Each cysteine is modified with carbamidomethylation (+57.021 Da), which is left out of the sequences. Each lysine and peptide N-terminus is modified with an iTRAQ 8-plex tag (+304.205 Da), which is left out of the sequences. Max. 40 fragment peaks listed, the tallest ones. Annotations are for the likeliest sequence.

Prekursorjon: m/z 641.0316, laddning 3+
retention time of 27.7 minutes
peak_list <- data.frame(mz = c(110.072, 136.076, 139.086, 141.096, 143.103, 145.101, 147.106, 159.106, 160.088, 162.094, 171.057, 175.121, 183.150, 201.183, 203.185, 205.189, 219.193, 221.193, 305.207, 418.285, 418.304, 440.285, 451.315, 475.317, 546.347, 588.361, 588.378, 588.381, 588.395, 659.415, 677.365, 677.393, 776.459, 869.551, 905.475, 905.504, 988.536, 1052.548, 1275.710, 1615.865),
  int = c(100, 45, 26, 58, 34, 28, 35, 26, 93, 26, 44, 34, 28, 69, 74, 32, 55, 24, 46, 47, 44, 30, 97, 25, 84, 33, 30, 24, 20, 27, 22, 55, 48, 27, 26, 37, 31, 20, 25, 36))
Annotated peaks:
451.32 y1
588.38 y2
659.42 y3
869.55 y5
418.30 b1
546.35 b2
677.39 b3
776.46 b4
905.50 b5
1052.55 b6
988.54 b6-CH4SO
110.07 immonium H
Best hit: LQMVEM[Oxidation]PLAHK
Confidence: secure
Runners-up: none
Modifications: oxidation on M6; Formula: C71[13C]14H145N21[15N]2O22S2; Mass error: -2.9 ppm; Matched intensity: 36%; Backbone bonds with an ion: 9 of 10; Protein match: Serpin H1 (Serpinh1, P19324); Location: 252-262; Measured neutral mass: 1920.073 Da; Order taken from the database: P7-L8

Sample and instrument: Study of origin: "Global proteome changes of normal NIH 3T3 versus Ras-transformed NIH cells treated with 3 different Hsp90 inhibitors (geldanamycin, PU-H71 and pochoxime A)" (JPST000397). organism=Mus musculus. Recorded for this sample: material: cultured fibroblast cells; time: 24 h treatment; medium: DMEM with 10% fetal bovine serum; mixed in run: normal NIH-3T3 and Ras-transformed NIH-3T3 cells treated with vehicle (DMSO), geldanamycin, PU-H71 or pochoxime A. Peptides were produced with trypsin as the protease. The spectra were recorded on TripleTOF 5600.